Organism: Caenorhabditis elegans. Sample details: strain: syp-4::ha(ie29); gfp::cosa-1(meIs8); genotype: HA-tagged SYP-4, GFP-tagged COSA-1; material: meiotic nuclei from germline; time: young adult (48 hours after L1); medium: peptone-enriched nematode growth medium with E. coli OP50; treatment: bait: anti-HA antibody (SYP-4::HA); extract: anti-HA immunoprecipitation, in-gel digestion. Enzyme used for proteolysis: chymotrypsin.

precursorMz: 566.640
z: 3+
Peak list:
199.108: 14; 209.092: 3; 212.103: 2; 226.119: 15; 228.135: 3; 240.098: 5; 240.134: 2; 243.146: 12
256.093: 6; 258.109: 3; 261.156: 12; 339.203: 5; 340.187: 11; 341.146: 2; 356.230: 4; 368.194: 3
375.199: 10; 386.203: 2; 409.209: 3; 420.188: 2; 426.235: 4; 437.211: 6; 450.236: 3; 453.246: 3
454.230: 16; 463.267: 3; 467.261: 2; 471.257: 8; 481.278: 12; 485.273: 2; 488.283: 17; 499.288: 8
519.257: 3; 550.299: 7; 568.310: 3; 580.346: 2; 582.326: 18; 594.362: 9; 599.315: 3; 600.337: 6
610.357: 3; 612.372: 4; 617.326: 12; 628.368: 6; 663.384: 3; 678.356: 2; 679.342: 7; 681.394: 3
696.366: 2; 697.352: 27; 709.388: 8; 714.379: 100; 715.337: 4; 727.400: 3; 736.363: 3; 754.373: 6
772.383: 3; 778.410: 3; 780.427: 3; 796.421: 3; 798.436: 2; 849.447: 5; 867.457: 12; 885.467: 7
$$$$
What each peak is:
261.16  y2
375.20  y3
488.28  y4
617.33  y5
714.38  y6
258.11  b2
386.20  b3
499.29  b4
612.37  b5
727.40  b6
798.44  b7
885.47  b8
243.15  y2-18
471.26  y4-17
599.32  y5-18
696.37  y6-18
697.35  y6-17
796.42  y7-17
240.10  b2-18
368.19  b3-18
481.28  b4-18
594.36  b5-18
709.39  b6-18
780.43  b7-18
867.46  b8-18
228.14  internal LN
340.19  internal PEL
356.23  internal LNK
454.23  internal PELN
485.27  internal ELNK
582.33  internal PELNK
What it could be:
- EQKLIDASVPELNKN: 99%
Modified residues: none
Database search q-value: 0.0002
Organism: Caenorhabditis elegans
Peptide ends: one end was not made by the enzyme